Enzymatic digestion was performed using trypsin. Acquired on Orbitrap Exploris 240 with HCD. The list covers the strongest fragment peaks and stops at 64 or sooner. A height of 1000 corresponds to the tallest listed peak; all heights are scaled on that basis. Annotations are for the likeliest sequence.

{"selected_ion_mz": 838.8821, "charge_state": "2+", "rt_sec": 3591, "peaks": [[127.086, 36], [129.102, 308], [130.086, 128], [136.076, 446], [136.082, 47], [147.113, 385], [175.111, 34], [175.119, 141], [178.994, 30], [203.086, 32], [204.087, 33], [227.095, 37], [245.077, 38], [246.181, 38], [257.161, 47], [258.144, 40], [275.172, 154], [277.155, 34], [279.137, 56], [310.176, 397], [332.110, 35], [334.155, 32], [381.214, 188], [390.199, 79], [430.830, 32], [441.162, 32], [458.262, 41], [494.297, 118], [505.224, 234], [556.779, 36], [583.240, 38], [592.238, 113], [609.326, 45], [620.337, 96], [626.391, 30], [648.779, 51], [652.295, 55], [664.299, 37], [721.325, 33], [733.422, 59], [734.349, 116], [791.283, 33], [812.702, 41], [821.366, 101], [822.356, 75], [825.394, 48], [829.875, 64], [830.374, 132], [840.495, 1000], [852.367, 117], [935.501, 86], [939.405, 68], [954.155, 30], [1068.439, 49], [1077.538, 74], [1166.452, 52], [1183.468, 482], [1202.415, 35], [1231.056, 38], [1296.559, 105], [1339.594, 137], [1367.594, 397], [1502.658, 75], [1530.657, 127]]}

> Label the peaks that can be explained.
1183.468: b10
136.076: imm. Y
1367.594: b12
310.176: y2
147.113: y1
129.102: y1-H2O
381.214: y3
1339.594: y12-H2O
830.374: prec-NH3²⁺
130.086: y1-NH3
1530.657: b13
494.297: y4
852.367: b7
592.238: b10²⁺
1296.559: b11
1502.658: y13-H2O
939.405: b8
829.875: prec-H2O²⁺
1166.452: b10-NH3
648.779: b11²⁺
1068.439: b9
825.394: y7
609.326: y5
245.077: int(ED)
583.240: b10-H2O²⁺
664.299: b5
332.110: int(SED)
721.325: b6

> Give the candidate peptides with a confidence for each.
RYTENGMSEDLAYK
Confidence in the match: almost certain, 99%
Close rivals: none found

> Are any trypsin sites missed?
The chain stayed uncut after R1, which makes 1.